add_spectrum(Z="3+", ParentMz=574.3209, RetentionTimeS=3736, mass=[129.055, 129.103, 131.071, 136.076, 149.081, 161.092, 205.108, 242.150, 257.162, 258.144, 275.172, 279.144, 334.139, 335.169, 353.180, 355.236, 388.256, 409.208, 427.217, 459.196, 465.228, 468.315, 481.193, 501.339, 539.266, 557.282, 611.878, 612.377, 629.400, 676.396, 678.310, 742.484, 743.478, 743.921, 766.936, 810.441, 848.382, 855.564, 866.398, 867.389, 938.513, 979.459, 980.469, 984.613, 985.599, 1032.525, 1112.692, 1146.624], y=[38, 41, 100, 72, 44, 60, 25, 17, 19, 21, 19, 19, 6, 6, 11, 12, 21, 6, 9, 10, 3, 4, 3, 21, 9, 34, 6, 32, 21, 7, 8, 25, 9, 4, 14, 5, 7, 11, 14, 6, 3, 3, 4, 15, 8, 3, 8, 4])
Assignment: TSYEQKEILQLLQK 99%
Mods: none; Formula: C77H129N19O25; Intensity explained: 58%; Cleavages seen: 11 of 13; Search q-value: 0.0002; Protein match: Nucleoporin NUP116/NSP116, putative (PF3D7_1473700, Q8IKA0)
Annotation:
129.103,y1-H2O
136.076,Imm-Y
161.092,a2
242.150,int. LQ
257.162,y2-H2O
258.144,y2-NH3
275.172,y2
334.139,b3-H2O
355.236,int. ILQ
388.256,y3
468.315,int. ILQL
481.193,b4
501.339,y4
611.878,y10-H2O++
612.377,y5-NH3
629.400,y5
676.396,y11-H2O++
742.484,y6
766.936,y12++
810.441,y13++
848.382,b7-H2O
855.564,y7
866.398,b7
979.459,b8
980.469,b8 isotope
984.613,y8
1112.692,y9

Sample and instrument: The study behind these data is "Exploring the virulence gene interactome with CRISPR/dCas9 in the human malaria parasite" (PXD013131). The sample material stems from Plasmodium falciparum 3D7. Conditions of this sample: strain: 3D7. The digesting enzyme was trypsin. Acquired on Q Exactive HF-X with HCD.